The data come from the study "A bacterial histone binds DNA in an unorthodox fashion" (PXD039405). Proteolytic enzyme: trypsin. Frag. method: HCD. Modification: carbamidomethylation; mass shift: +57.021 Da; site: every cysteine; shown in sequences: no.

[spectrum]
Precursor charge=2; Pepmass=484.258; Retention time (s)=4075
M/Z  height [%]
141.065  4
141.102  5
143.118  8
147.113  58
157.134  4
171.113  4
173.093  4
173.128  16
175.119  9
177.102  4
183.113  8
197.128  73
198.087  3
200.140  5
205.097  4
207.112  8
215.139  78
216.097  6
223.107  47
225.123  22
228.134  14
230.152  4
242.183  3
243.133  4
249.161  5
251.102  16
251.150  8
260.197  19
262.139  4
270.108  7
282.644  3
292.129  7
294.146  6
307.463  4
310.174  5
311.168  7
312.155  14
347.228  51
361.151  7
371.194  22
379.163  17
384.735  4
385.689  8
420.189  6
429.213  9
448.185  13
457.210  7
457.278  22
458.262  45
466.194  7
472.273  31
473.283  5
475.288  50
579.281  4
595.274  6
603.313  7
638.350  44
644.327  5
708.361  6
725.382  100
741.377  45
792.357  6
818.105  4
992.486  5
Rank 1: ELSYQSLK
Certainty: almost certain
Monoisotopic mass: 966.5022 Da
Backbone bonds with an ion: 6 of 7
From protein: Lipoprotein (B9G79_12370, A0A1Z3NA07)
Residues: 124-131
Protein's organism: Bdellovibrio bacteriovorus
Measured neutral mass: 966.501 Da
Order not fixed by the main ion series: E1-L2
What each peak is: y1 +K 147.113 | y2 +L 260.197 | y3 +S 347.228 | y4 +Q 475.288 | y5 +Y 638.350 | y6 +S 725.382 | b2 +EL 243.133 | y4-18 457.278 | y4-17 458.262 | y5-17(2+) 311.168 | y6-17 708.361 | b2-18 225.123 | b3-18 312.155 | a2 215.139 | int QS-18 198.087 | int QS 216.097 | int SY-28 223.107 | int SY 251.102 | int YQ 292.129 | int SYQ-18 361.151 | int SYQ 379.163 | int SYQS 466.194